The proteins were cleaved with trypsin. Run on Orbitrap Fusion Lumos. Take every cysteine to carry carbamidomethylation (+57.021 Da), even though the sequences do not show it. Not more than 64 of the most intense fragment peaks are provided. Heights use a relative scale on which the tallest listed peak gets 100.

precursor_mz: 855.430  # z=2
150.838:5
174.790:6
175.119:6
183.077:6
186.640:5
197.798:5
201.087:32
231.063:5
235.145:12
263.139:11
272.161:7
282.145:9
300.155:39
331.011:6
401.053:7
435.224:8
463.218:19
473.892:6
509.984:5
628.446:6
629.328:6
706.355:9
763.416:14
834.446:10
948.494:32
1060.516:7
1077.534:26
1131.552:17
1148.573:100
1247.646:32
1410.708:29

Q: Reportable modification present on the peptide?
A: Nope.

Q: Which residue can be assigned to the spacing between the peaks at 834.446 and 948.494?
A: Gap 114.048: asparagine (N), residue mass 114.043.

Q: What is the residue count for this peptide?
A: 15 residues in total.

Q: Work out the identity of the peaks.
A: y10 at 1148.573; b3 at 300.155; y11 at 1247.646; y8 at 948.494; b2 at 201.087; y12 at 1410.708; y9 at 1077.534; b4 at 463.218; y10-NH3 at 1131.552; y6 at 763.416; internal VY-CO at 235.145; internal VY at 263.139; y7 at 834.446; b3-H2O at 282.145; a4 at 435.224; y9-NH3 at 1060.516; a3 at 272.161; y1 at 175.119; b2-H2O at 183.077

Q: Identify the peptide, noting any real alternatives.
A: EAVYVAENASLEMKR
Probability: 99%

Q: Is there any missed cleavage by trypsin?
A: missed=1; after K14.

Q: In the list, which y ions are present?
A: y1, y6, y7, y8, y9, y10, y11 and y12.

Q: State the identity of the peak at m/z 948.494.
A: The m/z 948.494 peak is y8, meaning the last 8 residues (NASLEMKR), charge 1+.